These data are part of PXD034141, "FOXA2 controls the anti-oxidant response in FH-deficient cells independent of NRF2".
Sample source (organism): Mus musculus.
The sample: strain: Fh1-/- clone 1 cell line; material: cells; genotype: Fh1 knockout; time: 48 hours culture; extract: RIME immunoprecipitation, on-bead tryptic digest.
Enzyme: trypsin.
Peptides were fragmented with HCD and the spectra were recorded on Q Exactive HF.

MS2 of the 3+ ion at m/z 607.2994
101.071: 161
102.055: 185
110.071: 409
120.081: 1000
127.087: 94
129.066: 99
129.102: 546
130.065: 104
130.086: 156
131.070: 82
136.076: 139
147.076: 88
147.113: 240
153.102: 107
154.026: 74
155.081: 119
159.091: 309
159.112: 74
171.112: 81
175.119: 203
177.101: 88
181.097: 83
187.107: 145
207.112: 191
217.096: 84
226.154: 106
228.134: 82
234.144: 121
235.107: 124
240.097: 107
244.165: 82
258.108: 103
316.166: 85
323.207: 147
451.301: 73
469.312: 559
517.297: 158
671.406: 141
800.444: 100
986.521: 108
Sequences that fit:
1. FSVQEQDWETTPPKK (90%)
Modified residues: none; Theoretical neutral mass: 1818.8788 Da; Error: -1.3 ppm; Matched intensity: 69%; Bond coverage: 6 of 14; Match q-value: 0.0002; Source protein: Ribosomal RNA small subunit methyltransferase NEP1 (Emg1, O35130); Protein positions: 15-29; Species: Mus musculus; Order not shown by the fragments: F1-S2, V3-D7, P12-K14
Peaks accounted for:
| m/z | ion |
|---|---|
| 101.071 | immonium Q |
| 102.055 | immonium E |
| 120.081 | immonium F |
| 129.102 | y1-H2O |
| 130.086 | y1-NH3 |
| 147.113 | y1 |
| 159.091 | immonium W |
| 159.112 | int(SV-CO) |
| 187.107 | int(SV) |
| 207.112 | a2 |
| 217.096 | b2-H2O |
| 226.154 | int(PK) |
| 228.134 | int(VQ) |
| 235.107 | b2 |
| 240.097 | int(QE-H2O) |
| 258.108 | int(QE) |
| 316.166 | b3-H2O |
| 323.207 | int(PPK) |
| 451.301 | y4-H2O |
| 469.312 | y4 |
| 671.406 | y6 |
| 800.444 | y7 |
| 986.521 | y8 |